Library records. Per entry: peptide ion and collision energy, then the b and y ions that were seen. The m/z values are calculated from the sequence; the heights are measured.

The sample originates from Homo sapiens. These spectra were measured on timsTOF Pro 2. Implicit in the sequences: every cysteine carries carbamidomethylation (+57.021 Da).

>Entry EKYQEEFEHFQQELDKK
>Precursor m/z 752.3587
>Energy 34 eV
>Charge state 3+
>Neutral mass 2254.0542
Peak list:
(275.208,0.47) = y2+
(421.208,0.74) = b3+
(518.277,0.90) = y8++
(549.267,0.62) = b4+
(586.807,0.05) = y9++
(684.299,0.75) = b10++
(760.420,0.72) = y6+
(807.352,0.69) = b6+
(812.357,0.32) = b12++
(853.905,1.00) = y13++
(888.479,0.54) = y7+
(917.934,0.78) = y14++
(933.421,0.41) = b14++
(990.934,0.29) = b15++
(999.466,0.50) = y15++
(1035.547,0.78) = y8+
(1054.982,0.51) = b16++
(1172.606,0.50) = y9+
(1220.522,0.39) = b9+
END

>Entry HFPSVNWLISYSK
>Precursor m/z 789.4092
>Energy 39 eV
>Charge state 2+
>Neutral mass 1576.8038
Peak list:
(285.135,1.00) = b2+
(484.240,0.74) = y4+
(597.324,0.90) = y5+
(682.331,0.53) = b6+
(896.488,0.39) = y7+
(1010.531,0.29) = y8+
(1196.631,0.27) = y10+
(1293.684,0.74) = y11+
(1440.752,0.38) = y12+
END

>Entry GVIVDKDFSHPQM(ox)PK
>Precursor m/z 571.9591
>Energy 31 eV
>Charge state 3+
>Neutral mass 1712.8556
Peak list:
(270.181,0.20) = b3+
(494.239,0.44) = y8++
(549.783,0.10) = b10++
(551.753,0.39) = y9++
(615.800,0.54) = y10++
(616.312,0.37) = y5+
(673.314,1.00) = y11++
(722.848,0.44) = y12++
(735.856,0.66) = b13++
(753.371,0.35) = y6+
(779.390,0.49) = y13++
(840.403,0.45) = y7+
(961.499,0.50) = b9+
(1098.558,0.30) = b10+
(1102.499,0.20) = y9+
(1230.594,0.38) = y10+
(1345.620,0.14) = y11+
END

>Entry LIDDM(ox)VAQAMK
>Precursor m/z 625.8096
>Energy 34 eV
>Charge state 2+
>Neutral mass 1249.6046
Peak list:
(278.153,1.00) = y2+
(342.202,0.66) = b3+
(548.286,0.65) = y5+
(604.265,0.63) = b5+
(647.354,0.62) = y6+
(703.333,0.27) = b6+
(794.390,0.41) = y7+
(909.417,0.53) = y8+
(973.466,0.26) = b9+
(1024.444,0.98) = y9+
(1137.528,0.33) = y10+
END

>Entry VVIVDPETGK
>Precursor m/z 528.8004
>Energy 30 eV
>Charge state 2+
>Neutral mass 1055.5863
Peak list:
(305.182,0.45) = y3+
(434.225,0.45) = y4+
(526.324,0.57) = b5+
(531.277,0.24) = y5+
(646.304,0.48) = y6+
(745.373,0.31) = y7+
(858.457,1.00) = y8+
(957.525,0.42) = y9+
END

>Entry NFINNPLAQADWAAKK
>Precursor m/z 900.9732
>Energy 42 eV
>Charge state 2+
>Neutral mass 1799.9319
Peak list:
(346.245,0.42) = y3+
(375.203,1.00) = b3+
(603.289,0.62) = b5+
(603.361,0.61) = y5+
(917.484,0.51) = y8+
(988.521,0.61) = y9+
(1012.521,0.31) = b9+
(1198.658,0.75) = y11+
(1426.744,0.29) = y13+
(1526.739,0.06) = b14+
END

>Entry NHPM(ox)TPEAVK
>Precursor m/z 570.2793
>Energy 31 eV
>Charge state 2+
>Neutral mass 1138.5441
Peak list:
(246.181,0.18) = y2+
(252.109,0.68) = b2+
(317.218,0.51) = y3+
(543.314,0.47) = y5+
(597.245,0.50) = b5+
(644.361,0.60) = y6+
(791.397,0.59) = y7+
(823.340,0.28) = b7+
(888.450,1.00) = y8+
(894.377,0.49) = b8+
END

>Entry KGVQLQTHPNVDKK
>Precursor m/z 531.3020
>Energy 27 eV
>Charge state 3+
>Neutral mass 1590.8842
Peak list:
(275.208,0.67) = y2+
(419.233,0.63) = y7++
(446.754,0.74) = b8++
(489.303,0.52) = y4+
(601.836,0.52) = b11++
(603.346,0.05) = y5+
(654.357,0.69) = y11++
(659.349,1.00) = b12++
(700.399,0.65) = y6+
(723.397,0.50) = b13++
(732.402,0.72) = y13++
(755.441,0.39) = b7+
(892.500,0.32) = b8+
(1066.564,0.25) = y9+
END

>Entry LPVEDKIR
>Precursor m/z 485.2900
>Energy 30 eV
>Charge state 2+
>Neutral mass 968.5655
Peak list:
(310.213,0.46) = b3+
(416.298,0.52) = y3+
(439.255,0.48) = b4+
(531.325,0.71) = y4+
(660.367,1.00) = y5+
(759.436,0.53) = y6+
(856.489,0.31) = y7+
END